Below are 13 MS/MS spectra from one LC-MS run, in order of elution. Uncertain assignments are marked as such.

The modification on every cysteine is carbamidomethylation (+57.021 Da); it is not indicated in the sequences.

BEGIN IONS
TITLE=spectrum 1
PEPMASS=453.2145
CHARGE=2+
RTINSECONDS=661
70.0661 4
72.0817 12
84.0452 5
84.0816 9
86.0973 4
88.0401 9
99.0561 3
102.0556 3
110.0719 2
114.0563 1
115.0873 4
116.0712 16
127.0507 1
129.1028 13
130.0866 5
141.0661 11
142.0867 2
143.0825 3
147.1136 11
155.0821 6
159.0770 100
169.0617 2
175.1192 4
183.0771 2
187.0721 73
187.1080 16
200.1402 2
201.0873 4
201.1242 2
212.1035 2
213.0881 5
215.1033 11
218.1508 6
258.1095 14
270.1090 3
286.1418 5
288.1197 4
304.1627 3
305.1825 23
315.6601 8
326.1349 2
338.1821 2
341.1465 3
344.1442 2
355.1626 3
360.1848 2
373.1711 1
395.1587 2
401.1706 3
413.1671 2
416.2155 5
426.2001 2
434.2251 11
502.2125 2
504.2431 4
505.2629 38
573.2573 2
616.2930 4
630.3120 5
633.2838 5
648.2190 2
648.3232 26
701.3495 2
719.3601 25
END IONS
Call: no reliable match
Neutral mass: 904.414 Da

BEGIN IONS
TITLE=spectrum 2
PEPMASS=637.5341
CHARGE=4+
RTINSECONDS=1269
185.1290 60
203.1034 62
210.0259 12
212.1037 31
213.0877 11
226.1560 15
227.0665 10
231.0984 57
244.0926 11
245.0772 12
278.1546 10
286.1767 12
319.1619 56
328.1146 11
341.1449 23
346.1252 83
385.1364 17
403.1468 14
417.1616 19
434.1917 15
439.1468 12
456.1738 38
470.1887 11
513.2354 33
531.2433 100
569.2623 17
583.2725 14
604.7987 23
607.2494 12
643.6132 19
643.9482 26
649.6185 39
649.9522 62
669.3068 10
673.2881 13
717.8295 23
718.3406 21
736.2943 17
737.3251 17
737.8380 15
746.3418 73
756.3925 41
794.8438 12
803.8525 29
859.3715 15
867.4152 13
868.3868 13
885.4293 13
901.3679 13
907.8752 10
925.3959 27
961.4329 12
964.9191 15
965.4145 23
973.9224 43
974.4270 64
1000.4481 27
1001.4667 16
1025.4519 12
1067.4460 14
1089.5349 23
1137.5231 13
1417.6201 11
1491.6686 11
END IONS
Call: not identified
Neutral mass: 2546.107 Da

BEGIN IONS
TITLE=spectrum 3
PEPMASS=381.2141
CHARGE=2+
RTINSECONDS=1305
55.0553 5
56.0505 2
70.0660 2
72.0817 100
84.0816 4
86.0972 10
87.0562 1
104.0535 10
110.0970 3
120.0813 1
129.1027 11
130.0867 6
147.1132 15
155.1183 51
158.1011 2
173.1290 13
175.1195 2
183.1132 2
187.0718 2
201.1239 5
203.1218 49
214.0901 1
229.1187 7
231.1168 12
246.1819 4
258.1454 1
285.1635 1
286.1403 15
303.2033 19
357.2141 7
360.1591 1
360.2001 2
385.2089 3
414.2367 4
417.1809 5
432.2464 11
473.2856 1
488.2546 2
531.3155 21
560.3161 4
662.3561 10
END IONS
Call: unidentified
Neutral mass: 760.414 Da

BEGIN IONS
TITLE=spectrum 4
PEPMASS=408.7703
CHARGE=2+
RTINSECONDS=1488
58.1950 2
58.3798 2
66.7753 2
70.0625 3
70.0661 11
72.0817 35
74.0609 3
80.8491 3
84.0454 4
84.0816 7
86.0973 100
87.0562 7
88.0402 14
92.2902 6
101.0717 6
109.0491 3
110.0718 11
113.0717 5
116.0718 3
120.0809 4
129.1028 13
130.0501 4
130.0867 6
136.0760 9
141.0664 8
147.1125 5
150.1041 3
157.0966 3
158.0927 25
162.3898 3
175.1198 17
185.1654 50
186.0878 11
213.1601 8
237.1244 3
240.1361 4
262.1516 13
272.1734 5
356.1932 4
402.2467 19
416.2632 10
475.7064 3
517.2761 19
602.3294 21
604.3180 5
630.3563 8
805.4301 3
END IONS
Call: unknown
Neutral mass: 815.526 Da

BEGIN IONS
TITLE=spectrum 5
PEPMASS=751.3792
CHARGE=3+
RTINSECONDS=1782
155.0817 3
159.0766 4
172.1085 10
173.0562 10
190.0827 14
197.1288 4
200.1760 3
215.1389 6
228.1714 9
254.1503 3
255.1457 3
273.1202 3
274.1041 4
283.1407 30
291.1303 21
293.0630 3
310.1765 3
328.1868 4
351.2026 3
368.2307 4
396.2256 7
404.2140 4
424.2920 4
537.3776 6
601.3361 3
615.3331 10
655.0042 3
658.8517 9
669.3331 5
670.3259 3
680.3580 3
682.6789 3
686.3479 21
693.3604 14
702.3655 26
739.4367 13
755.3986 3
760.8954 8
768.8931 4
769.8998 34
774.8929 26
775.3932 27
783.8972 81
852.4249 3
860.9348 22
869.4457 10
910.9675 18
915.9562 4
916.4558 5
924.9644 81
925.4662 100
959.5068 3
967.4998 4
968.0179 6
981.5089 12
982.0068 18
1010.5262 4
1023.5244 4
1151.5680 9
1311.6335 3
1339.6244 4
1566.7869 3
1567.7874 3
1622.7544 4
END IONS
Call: none found
Neutral mass: 2251.116 Da

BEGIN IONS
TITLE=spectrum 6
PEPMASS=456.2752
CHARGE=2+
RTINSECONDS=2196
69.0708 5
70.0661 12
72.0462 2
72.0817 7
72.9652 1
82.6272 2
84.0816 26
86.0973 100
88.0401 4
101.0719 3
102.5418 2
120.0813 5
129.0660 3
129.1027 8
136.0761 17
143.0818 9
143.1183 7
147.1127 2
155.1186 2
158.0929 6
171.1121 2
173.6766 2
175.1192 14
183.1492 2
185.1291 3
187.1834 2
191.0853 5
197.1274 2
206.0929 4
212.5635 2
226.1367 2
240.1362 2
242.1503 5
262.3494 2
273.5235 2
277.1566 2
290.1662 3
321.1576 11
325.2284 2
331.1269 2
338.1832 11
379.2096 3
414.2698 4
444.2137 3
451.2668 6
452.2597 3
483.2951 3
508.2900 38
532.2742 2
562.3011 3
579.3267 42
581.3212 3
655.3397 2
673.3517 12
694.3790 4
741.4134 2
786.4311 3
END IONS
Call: unassigned
Neutral mass: 910.536 Da
Several fragments fit a peptide of similar m/z: KTLASDGIAGLYR/3 at m/z 455.59, with y1 175.1192, y2 338.1832, b4 414.2698, y3 451.2668, y4 508.2900, y5 579.3267, b7 673.3517, b8 786.4311

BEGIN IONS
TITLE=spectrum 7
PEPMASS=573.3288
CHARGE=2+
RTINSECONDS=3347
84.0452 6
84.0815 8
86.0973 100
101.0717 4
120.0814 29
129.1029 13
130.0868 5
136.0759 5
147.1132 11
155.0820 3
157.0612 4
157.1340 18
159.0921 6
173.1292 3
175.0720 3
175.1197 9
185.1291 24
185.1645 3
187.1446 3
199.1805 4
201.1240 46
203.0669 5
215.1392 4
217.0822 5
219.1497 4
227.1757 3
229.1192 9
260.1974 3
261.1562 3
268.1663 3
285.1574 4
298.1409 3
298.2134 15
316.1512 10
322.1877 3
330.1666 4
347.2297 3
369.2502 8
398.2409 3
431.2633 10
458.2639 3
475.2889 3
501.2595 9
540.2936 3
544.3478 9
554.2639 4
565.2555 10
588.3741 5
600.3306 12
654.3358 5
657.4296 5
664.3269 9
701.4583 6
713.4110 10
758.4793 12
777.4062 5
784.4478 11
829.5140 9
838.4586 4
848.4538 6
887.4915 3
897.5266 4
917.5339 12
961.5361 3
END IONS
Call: ALLAIVGWM(ox)R (85%); another sequence or form (15%)
Cleavages seen: 6 of 9 | Neutral mass: 1144.643 Da
Matched peaks:
| m/z | ion |
|---|---|
| 175.1197 | y1 |
| 565.2555 | y4 |
| 664.3269 | y5 |
| 777.4062 | y6 |
| 848.4538 | y7 |
| 961.5361 | y8 |
| 185.1291 | b2 |
| 298.2134 | b3 |
| 369.2502 | b4 |
| 501.2595 | y4-CH4SO |
| 600.3306 | y5-CH4SO |
| 713.4110 | y6-CH4SO |
| 784.4478 | y7-CH4SO |
| 157.1340 | a2 |
| 86.0973 | immonium L/I |
| 159.0921 | immonium W |

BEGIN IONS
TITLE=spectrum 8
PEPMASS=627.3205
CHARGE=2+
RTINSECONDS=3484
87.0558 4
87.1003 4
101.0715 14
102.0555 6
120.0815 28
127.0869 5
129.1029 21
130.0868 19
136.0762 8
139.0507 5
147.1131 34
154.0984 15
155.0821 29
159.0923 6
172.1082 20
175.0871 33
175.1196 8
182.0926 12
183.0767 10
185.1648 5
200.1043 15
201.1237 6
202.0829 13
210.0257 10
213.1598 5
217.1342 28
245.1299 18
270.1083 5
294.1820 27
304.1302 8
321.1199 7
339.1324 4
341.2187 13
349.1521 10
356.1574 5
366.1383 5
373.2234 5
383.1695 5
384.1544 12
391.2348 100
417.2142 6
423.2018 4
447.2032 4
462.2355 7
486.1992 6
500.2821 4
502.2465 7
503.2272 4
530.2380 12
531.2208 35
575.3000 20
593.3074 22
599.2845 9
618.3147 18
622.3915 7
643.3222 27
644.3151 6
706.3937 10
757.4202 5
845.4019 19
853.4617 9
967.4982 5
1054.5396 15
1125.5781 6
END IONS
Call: no peptide assigned
Neutral mass: 1252.626 Da

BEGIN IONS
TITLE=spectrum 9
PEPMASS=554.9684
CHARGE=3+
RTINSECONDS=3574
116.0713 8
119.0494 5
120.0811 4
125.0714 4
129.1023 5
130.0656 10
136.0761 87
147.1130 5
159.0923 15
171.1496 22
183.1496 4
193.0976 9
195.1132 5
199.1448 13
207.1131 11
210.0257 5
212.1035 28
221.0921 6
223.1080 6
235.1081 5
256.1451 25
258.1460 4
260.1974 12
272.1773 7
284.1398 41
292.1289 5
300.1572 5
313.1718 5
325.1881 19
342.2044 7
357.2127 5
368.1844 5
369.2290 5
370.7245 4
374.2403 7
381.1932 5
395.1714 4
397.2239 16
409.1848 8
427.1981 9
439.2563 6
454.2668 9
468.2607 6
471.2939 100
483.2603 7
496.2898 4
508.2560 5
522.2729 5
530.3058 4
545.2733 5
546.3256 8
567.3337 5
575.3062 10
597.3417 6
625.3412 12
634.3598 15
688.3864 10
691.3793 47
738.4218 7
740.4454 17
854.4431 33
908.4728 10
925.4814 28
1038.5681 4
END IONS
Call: unidentified
Neutral mass: 1661.883 Da

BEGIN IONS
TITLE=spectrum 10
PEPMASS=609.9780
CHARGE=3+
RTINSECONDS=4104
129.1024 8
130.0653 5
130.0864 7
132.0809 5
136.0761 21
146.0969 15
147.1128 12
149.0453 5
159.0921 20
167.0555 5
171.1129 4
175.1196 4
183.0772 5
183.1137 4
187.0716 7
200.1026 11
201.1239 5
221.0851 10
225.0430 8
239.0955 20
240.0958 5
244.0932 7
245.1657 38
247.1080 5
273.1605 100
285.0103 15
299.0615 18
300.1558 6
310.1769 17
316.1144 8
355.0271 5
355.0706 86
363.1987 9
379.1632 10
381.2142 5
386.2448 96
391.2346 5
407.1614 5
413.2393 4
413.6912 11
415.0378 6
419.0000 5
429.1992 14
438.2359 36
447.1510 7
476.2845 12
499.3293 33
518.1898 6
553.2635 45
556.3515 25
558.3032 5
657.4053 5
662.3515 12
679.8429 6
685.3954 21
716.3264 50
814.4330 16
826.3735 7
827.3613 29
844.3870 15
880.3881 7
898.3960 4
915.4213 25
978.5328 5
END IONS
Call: no reliable match
Neutral mass: 1826.912 Da

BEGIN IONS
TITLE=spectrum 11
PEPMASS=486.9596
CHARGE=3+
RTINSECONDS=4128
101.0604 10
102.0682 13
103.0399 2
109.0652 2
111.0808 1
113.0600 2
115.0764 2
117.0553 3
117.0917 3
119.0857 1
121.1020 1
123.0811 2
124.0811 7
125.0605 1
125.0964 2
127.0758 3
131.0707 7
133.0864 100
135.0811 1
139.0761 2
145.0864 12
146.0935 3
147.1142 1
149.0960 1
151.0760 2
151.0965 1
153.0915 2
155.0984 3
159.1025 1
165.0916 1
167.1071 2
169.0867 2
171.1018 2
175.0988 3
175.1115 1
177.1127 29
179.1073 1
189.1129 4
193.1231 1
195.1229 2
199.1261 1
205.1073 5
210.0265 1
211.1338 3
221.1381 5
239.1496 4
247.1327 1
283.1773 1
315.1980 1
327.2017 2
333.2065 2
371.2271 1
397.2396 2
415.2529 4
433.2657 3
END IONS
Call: no confident match
Neutral mass: 1457.857 Da

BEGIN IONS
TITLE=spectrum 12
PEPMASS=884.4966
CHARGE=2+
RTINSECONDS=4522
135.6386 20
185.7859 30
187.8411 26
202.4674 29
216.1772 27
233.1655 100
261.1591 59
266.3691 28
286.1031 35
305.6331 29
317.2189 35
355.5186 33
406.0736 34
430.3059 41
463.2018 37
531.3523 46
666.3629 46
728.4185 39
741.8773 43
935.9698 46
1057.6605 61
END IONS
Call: LFSESFSALALATLIGK (90%)
Cleavages seen: 5 of 16 | Protein's organism: Gibberella zeae | Neutral mass: 1766.979 Da
Matched peaks:
| m/z | ion |
|---|---|
| 317.2189 | y3 |
| 430.3059 | y4 |
| 531.3523 | y5 |
| 1057.6605 | y11 |
| 261.1591 | b2 |
| 233.1655 | a2 |

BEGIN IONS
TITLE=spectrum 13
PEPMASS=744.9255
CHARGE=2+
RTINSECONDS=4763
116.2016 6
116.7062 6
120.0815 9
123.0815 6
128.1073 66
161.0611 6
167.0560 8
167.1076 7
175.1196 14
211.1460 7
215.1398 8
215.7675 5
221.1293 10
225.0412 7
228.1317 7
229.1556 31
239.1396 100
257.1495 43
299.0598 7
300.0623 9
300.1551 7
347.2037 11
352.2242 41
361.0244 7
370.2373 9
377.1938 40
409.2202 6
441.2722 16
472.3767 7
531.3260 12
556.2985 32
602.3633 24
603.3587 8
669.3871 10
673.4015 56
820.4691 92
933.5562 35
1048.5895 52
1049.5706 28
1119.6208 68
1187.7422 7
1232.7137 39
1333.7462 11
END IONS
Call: unidentified
Neutral mass: 1487.836 Da

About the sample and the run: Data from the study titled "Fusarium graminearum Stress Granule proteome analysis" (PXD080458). The material is from Fusarium graminearum. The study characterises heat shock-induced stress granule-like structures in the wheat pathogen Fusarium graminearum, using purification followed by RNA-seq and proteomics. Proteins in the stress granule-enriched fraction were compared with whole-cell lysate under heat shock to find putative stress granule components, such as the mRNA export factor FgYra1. The sample: extract: stress granule-enriched fraction. Proteins were cut into peptides with trypsin. Mass spectrometer used: Q Exactive.